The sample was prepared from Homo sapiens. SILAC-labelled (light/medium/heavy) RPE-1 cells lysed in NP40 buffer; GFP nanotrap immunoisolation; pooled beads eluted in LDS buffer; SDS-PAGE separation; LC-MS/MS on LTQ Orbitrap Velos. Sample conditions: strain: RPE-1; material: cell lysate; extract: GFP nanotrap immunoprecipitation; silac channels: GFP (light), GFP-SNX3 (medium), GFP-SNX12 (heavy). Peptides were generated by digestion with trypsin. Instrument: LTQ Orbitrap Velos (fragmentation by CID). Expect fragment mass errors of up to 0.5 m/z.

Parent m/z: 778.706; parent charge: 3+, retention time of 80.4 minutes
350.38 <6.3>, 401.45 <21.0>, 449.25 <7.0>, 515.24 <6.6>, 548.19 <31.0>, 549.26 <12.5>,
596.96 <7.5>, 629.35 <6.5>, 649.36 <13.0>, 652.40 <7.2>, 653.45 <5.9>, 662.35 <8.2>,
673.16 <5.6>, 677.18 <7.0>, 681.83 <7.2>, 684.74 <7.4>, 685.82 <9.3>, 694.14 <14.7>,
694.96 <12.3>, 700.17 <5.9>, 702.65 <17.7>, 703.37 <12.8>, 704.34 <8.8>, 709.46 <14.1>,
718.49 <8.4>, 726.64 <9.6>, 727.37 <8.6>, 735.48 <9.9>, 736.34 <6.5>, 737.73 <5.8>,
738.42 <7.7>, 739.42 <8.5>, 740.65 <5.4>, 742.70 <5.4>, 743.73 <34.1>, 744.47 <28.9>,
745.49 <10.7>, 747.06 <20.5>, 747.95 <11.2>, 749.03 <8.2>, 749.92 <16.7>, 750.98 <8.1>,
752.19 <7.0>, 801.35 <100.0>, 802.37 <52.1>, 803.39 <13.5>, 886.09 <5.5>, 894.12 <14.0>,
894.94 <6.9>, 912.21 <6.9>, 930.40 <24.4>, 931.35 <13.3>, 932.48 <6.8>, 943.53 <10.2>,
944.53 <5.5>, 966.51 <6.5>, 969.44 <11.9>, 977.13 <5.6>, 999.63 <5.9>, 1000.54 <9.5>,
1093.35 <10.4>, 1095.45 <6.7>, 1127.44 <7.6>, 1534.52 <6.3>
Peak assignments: 548.19 is y4, 704.34 is y6 +GV, 801.35 is y7 +P, 930.40 is y8 +E, 1093.35 is y9 +Y, 735.48 is y12^2 +M[Oxidation]DN, 943.53 is y16^2, 449.25 is b4, 649.36 is b6 +VT, 1127.44 is b10, 702.65 is b12^2 +NY, 629.35 is y5-H2O, 966.51 is b17-H2O^2, 894.12 is b16^2 or y15^2, 549.26 is y4 M+1, 802.37 is y7 M+1, 931.35 is y8 M+1
Best hit: VIHVVTSEM[Oxidation]DNYEPGVYTEK[Label:13C(6)15N(2)] - confident, 99%
Modified residues: oxidation on M9 and a heavy SILAC label on K20; Monoisotopic mass: 2333.0977 Da; Share of listed intensity explained: 43%; Backbone bonds with an ion: 9 of 19; Protein: Catenin alpha-1 (CTNNA1, P35221); Neutral mass: 2333.096 Da; Stretches of unproven order: V1-V4, V5-T6, S7-E8, M9-D10, G15-V16, Y17-K20